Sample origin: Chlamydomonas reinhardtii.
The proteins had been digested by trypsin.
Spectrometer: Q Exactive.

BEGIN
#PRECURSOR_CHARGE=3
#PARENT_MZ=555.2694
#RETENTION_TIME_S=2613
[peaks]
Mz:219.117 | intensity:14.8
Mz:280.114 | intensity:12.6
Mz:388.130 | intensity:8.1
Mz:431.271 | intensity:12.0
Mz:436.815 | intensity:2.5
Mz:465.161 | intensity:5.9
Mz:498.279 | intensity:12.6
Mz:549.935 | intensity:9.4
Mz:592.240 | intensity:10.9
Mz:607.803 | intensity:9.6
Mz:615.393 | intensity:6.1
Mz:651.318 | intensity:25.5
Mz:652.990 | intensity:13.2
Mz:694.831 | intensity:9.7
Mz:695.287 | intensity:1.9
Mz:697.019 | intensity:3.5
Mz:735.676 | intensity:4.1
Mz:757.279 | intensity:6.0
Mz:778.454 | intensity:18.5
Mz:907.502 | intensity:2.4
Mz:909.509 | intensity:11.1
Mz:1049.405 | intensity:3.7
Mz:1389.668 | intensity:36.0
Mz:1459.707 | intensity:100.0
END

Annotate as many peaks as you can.
431.271 [y3 +QKR] | 615.393 [y5 +AL] | 778.454 [y6 +Y] | 907.502 [y7 +E] | 607.803 [y9(2+) +C[Carbamidomethyl]F] | 651.318 [y10(2+) +S] | 694.831 [y11(2+) +S] | 1459.707 [y12 +A] | 1049.405 [b9]

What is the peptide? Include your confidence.
GFASSC[Carbamidomethyl]FEYALQKR
How sure: 99%

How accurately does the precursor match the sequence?
Calculation gives m/z 555.2681, hence an error of +2.4 ppm.

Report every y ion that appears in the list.
y3, y5, y6, y7, y9, y10, y11 and y12.

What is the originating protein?
Isocitrate dehydrogenase [NADP] (CHLRE_04g214500v5, A0A2K3DTT8), residues 221 to 234.

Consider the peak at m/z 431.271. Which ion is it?
The ion y3 gives the peak at m/z 431.271; it corresponds to the last 3 residues (QKR), charge 1+.